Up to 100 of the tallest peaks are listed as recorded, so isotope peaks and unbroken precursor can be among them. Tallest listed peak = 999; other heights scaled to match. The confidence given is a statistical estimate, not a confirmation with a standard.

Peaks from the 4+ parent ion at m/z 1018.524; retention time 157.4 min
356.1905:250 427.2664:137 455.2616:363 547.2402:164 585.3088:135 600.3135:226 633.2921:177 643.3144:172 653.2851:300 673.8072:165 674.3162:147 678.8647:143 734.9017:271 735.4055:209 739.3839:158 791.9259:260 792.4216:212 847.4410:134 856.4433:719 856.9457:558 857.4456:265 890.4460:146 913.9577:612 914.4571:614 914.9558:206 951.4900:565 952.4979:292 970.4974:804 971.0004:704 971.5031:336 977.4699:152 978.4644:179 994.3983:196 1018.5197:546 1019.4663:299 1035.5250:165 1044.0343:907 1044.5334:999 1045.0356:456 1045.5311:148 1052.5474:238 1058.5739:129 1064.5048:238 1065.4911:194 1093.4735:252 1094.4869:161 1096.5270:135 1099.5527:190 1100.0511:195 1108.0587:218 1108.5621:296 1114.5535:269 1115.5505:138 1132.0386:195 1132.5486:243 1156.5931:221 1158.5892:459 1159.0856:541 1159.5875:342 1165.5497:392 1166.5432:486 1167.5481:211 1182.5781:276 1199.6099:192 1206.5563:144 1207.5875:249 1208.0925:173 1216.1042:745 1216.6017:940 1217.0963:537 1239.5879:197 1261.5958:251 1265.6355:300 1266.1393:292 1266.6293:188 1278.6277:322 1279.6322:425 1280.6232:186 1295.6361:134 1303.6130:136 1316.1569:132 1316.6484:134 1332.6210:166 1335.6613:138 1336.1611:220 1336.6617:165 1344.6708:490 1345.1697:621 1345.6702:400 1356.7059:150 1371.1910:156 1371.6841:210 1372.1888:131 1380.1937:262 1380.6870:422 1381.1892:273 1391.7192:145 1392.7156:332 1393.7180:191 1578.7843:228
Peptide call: LQNVLNNQQFLAGTVDTQFIDENPELFQLRPAQNR
Confidence: high
Close rivals: none close
Mods: none | Monoisotopic mass: 4070.0610 Da | Matched intensity: 67% | Backbone bonds with an ion: 18 of 34 | Precursor neutral mass: 4070.067 Da | Cleavage: one end was not made by the enzyme
Peak assignments: b(3) = 356.1905; a(4) = 427.2664; b(4) = 455.2616; y(5) = 585.3088; y(12)++ = 734.9017; y(12)++ 13C = 735.4055; y(13)++ = 791.9259; y(13)++ 13C = 792.4216; y(14)-H2O++ = 847.4410; y(14)++ = 856.4433; y(14)++ 13C = 856.9457; y(14)++ 13C2 = 857.4456; y(15)++ = 913.9577; y(15)++ 13C = 914.4571; y(15)++ 13C2 = 914.9558; y(16)++ = 970.4974; y(16)++ 13C = 971.0004; y(16)++ 13C2 = 971.5031; p++++ = 1018.5197; b(9)-NH3 = 1035.5250; y(17)++ = 1044.0343; y(17)++ 13C = 1044.5334; y(17)++ 13C2 = 1045.0356; y(17)++ 13C3 = 1045.5311; b(9) = 1052.5474; y(18)-NH3++ = 1099.5527; y(18)-NH3++ 13C = 1100.0511; y(18)++ = 1108.0587; y(18)++ 13C = 1108.5621; y(19)++ = 1158.5892; y(19)++ 13C = 1159.0856; y(19)++ 13C2 = 1159.5875; b(10)-NH3 = 1182.5781; b(10) = 1199.6099; y(20)-NH3++ = 1207.5875; y(20)-NH3++ 13C = 1208.0925; y(20)++ = 1216.1042; y(20)++ 13C = 1216.6017; y(20)++ 13C2 = 1217.0963; y(21)++ = 1265.6355; y(21)++ 13C = 1266.1393; y(22)++ = 1316.1569; y(22)++ 13C = 1316.6484; y(23)-H2O++ = 1335.6613; y(23)-H2O++ 13C = 1336.1611; y(23)-H2O++ 13C2 = 1336.6617; y(23)++ = 1344.6708; y(23)++ 13C = 1345.1697; y(23)++ 13C2 = 1345.6702; y(24)-H2O++ = 1371.1910; y(24)-H2O++ 13C = 1371.6841; y(24)-H2O++ 13C2 = 1372.1888; y(24)++ = 1380.1937; y(24)++ 13C = 1380.6870; y(24)++ 13C2 = 1381.1892

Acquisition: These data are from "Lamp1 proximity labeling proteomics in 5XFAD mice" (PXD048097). The sample is from Mus musculus. Sample conditions: treatment: proximity labeling with Lamp1 bait. Enzyme used for proteolysis: trypsin. The measurements used Q Exactive as the mass spectrometer and HCD for fragmentation.